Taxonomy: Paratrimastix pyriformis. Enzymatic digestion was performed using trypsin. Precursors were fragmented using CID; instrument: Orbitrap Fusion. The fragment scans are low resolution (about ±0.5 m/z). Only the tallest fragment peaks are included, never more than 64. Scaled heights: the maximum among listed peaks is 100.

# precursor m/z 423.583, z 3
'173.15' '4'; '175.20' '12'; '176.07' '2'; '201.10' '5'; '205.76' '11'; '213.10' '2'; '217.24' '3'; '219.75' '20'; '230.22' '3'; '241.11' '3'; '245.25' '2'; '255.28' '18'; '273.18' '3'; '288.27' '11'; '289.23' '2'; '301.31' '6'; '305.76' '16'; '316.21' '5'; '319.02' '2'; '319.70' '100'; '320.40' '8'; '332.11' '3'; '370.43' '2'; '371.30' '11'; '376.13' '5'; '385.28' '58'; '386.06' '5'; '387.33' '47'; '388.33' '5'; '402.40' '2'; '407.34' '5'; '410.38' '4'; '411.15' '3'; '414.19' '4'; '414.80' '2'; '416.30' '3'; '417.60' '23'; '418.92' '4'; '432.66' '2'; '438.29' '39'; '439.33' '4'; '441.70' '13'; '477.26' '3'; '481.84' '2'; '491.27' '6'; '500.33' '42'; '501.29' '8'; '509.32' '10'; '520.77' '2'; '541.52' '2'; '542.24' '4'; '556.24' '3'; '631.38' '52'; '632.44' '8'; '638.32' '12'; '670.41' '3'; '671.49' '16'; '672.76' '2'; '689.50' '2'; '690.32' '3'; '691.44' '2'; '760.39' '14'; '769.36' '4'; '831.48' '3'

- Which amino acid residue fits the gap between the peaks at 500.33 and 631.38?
  Difference 131.05, in line with methionine (M) (residue mass 131.04).

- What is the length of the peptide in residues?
  It has 9 residues.

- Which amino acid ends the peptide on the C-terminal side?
  Arginine [R].

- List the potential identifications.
  [TMT6plex]-AHAEMIVLR 99%

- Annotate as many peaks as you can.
  b4++ (319.70) | b5++ (385.28) | y5 (631.38) | y3 (387.33) | y4 (500.33) | b2 (438.29) | precursor-H2O+++ (417.60) | b2++ (219.75) | b3++ (255.28) | y6 (760.39) | b6++ (441.70) | y1 (175.20) | b4 (638.32) | y2 (288.27) | b3 (509.32) | y5 isotope (632.44) | y4 isotope (501.29) | b1 (301.31) | y3 isotope (388.33) | y5++ (316.21) | b5 (769.36) | b2 isotope (439.33) | a2 (410.38) | y7 (831.48) | y7++ (416.30)

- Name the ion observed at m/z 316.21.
  At m/z 316.21 the ion is y5++, which denotes the last 5 residues (MIVLR), charge 2+.